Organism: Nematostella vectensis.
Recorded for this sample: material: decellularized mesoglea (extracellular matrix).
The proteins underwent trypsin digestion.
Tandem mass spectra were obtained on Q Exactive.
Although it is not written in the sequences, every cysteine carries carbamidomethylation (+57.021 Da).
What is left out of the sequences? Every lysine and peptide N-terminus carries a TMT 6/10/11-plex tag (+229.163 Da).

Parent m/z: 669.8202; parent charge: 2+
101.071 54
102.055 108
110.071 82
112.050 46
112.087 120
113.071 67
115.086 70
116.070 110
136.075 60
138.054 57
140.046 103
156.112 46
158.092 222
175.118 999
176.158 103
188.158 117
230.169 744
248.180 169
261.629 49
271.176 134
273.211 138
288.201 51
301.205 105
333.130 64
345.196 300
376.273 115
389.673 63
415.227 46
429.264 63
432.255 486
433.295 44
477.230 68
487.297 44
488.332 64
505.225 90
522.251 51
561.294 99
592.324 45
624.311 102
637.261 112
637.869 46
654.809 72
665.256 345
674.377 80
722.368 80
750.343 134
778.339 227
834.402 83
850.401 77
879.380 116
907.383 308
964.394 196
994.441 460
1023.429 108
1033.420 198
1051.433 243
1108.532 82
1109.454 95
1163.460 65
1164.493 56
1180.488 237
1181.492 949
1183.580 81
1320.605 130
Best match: DCCIEGSLR - almost certain
Intensity explained: 59% | Bonds covered: 8 of 8 | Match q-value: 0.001 | Source protein: Laminin subunit beta-1 (NEMVEDRAFT_v1g187372, A7S9X8) | Precursor neutral mass: 1337.626 Da | Residues the ladder does not order: none
Fragment assignments: {"175.118": "y1", "288.201": "y2", "432.255": "y4", "561.294": "y5", "674.377": "y6", "834.402": "y7", "994.441": "y8", "345.196": "b1", "505.225": "b2", "665.256": "b3", "778.339": "b4", "907.383": "b5", "964.394": "b6", "1051.433": "b7", "158.092": "y1-NH3", "271.176": "y2-NH3", "415.227": "y4-NH3", "1033.420": "b7-H2O", "477.230": "a2", "637.261": "a3", "750.343": "a4", "879.380": "a5", "102.055": "E immonium", "112.087": "R-NH3 immonium", "230.169": "whole tag"}